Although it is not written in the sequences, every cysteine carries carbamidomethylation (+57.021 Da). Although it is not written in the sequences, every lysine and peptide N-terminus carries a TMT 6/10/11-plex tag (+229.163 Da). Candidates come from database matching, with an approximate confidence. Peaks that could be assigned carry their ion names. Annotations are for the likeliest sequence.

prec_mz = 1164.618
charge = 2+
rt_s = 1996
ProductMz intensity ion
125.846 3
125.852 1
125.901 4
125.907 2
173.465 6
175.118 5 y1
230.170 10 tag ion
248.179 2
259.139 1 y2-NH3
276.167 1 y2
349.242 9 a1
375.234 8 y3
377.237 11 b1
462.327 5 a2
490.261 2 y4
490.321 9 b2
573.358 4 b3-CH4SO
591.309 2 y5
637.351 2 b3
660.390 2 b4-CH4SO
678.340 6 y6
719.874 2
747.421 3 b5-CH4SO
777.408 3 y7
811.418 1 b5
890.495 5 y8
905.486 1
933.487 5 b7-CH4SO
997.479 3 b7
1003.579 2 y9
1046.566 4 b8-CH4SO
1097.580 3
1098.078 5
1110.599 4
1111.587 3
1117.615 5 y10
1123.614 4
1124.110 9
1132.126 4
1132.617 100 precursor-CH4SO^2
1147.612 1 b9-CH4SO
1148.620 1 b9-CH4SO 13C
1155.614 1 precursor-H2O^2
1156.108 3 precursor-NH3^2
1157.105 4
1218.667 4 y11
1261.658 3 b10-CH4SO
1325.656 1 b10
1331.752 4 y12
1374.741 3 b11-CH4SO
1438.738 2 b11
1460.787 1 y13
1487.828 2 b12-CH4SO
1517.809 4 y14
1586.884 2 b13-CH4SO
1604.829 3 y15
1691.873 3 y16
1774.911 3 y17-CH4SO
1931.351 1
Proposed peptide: FLM[Oxidation]SSGELTNILVSTDVTR
Conf.: 99%
Chemical formula: C98[13C]4H171N24[15N]O34S; Calculated monoisotopic mass: 2327.2246 Da; Share of listed intensity explained: 81%; From protein: Rab GDP dissociation inhibitor (CTHT_0029670, G0S8F2); Location: 86-104; Species: Chaetomium thermophilum; Observed mass: 2327.221 Da; Order taken from the database: none

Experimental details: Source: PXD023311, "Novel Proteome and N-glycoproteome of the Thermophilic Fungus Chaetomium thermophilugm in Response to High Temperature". The origin of the sample is Thermochaetoides thermophila. Conditions of this sample: strain: CGMCC 3.17990; material: mycelium; medium: CCM medium; time: 3 days growth; temperature: 30, 50 and 55 °C mixed in one TMT set; fraction: 14. Digestion was done with trypsin. Fragmentation by HCD; spectra measured on Q Exactive Plus.